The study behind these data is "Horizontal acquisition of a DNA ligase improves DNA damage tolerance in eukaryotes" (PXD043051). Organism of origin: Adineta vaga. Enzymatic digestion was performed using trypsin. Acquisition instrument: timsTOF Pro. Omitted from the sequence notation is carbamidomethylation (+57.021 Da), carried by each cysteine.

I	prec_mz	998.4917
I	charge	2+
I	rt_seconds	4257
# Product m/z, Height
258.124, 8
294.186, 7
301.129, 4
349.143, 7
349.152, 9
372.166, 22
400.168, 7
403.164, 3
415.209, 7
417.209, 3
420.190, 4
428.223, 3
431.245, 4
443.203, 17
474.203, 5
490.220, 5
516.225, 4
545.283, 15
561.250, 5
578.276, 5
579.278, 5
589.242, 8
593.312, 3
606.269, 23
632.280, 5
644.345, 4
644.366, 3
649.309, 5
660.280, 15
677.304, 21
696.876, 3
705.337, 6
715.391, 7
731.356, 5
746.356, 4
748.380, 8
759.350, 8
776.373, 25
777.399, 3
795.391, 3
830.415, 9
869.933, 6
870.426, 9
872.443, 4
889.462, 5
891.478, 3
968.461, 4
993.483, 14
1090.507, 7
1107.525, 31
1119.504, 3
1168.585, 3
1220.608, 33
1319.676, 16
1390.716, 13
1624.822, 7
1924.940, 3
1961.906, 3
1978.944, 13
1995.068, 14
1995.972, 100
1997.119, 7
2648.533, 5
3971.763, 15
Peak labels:
294.186: y2 +FK
431.245: y3 +H
545.283: y4 +N
644.345: y5 +V
715.391: y6 +A
830.415: y7 +D
993.483: y8 +Y
1107.525: y9 +N
1220.608: y10 +L
1319.676: y11 +V
1390.716: y12 +A
777.399: y13++ +Y
1624.822: y14 +A
869.933: y15++ +N
1924.940: y16 +W
258.124: b2 +AW
372.166: b3 +N
443.203: b4 +A
606.269: b5 +Y
677.304: b6 +A
776.373: b7 +V
889.462: b8 +L
1090.507: y9-NH3
589.242: b5-NH3
660.280: b6-NH3
759.350: b7-NH3
872.443: b8-NH3
415.209: a4
578.276: a5
649.309: a6
748.380: a7
1995.972: precursor
301.129: WN internal
349.152: NAY internal
420.190: NAYA internal
Candidate sequences: {"AWNAYAVLNYDAVNHFK": "99%"}
Modifications: none
Molecular formula: C94H130N24O25
Error: +2.5 ppm
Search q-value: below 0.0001
Observed mass: 1994.969 Da